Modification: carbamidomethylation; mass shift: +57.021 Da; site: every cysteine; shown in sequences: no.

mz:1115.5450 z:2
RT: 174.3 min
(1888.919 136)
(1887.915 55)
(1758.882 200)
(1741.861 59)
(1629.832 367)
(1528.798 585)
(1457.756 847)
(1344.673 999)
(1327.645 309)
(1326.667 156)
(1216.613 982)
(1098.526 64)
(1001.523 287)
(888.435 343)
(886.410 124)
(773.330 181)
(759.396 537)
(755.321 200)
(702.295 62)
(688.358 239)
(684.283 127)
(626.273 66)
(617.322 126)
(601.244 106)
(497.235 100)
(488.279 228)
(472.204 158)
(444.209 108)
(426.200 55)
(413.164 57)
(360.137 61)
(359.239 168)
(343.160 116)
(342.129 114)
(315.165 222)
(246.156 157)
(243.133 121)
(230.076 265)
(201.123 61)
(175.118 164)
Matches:
- GGDIEETALQTNLEAAEEIAR: 0.99
Elemental formula: C92H152N26O38 | Calculated monoisotopic mass: 2229.0761 Da | Precursor error: -0.3 ppm | Share of listed intensity explained: 94% | Protein: Ribonuclease E (rne, Q9HZM8) | Measured neutral mass: 2229.075 Da
Fragment annotation:
(1888.919 136) [unknown]
(1887.915 55) [y17]
(1758.882 200) [y16]
(1741.861 59) [y16-NH3]
(1629.832 367) [y15]
(1528.798 585) [y14]
(1457.756 847) [y13]
(1344.673 999) [y12]
(1327.645 309) [y12-NH3]
(1326.667 156) [y12-H2O]
(1216.613 982) [y11]
(1098.526 64) [unknown]
(1001.523 287) [y9]
(888.435 343) [y8]
(886.410 124) [b9]
(773.330 181) [b8]
(759.396 537) [y7]
(755.321 200) [b8-H2O]
(702.295 62) [b7]
(688.358 239) [y6]
(684.283 127) [b7-H2O]
(626.273 66) [unknown]
(617.322 126) [y5]
(601.244 106) [b6]
(497.235 100) [unknown]
(488.279 228) [y4]
(472.204 158) [b5]
(444.209 108) [a5]
(426.200 55) [unknown]
(413.164 57) [unknown]
(360.137 61) [EET internal]
(359.239 168) [y3]
(343.160 116) [b4]
(342.129 114) [EET-H2O internal]
(315.165 222) [a4]
(246.156 157) [y2]
(243.133 121) [IE internal]
(230.076 265) [b3]
(201.123 61) [unknown]
(175.118 164) [y1]

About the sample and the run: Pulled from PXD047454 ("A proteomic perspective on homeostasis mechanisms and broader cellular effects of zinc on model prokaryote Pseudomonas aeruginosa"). The sample was taken from Pseudomonas aeruginosa PAO1. Recorded for this sample: material: cells; medium: M9 minimal medium; time: 16 h (mid-log phase). Digestion of the proteins employed trypsin. Instrument of acquisition: Q Exactive.